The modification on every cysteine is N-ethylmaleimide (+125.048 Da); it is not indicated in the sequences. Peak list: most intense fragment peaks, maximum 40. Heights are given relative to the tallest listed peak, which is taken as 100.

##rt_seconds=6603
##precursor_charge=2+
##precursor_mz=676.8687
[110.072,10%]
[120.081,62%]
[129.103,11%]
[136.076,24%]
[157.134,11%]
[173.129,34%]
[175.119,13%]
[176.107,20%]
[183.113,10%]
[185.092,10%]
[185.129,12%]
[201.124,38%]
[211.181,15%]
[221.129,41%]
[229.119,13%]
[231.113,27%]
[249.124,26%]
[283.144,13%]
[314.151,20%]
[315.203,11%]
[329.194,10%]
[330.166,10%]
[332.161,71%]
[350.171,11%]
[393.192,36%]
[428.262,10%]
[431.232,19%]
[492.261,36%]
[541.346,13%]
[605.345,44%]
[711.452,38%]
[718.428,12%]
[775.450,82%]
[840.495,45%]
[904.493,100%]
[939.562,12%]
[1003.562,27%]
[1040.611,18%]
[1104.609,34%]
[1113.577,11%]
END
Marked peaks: 175.119 y1 +R, 393.192 y3 +AM(+15.99), 492.261 y4 +V, 605.345 y5 +L, 718.428 y6 +L, 775.450 y7 +G, 904.493 y8 +E, 1003.562 y9 +V, 1104.609 y10 +T, 249.124 b2 +FT, 350.171 b3 +T, 329.194 y3-CH4SO, 428.262 y4-CH4SO, 541.346 y5-CH4SO, 711.452 y7-CH4SO, 840.495 y8-CH4SO, 939.562 y9-CH4SO, 1040.611 y10-CH4SO, 231.113 b2-H2O, 332.161 b3-H2O, 431.232 b4-H2O, 221.129 a2, 173.129 internal TV-CO, 183.113 internal TV-H2O, 201.124 internal TV, 229.119 internal VE, 330.166 internal TVE, 120.081 imm. F
Candidate sequences:
  FTTVEGLLVAM(+15.99)R, 99%
Theoretical neutral mass: 1351.7170 Da | Precursor error: +4.3 ppm | Intensity explained: 84% | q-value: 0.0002 | Protein: Zinc finger protein ZPR1 (Zpr1, Q9W379) | Location: 353-364 | Taxon: Drosophila melanogaster

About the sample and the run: The sample analysed here came from Drosophila melanogaster. Conditions of this sample: strain: S2R+; material: cells; silac mix: Hakai knockdown (heavy) vs lacZ control knockdown (light), forward. Enzymatic digestion was performed using trypsin. The spectra come from Q Exactive Plus, and fragmentation was by HCD.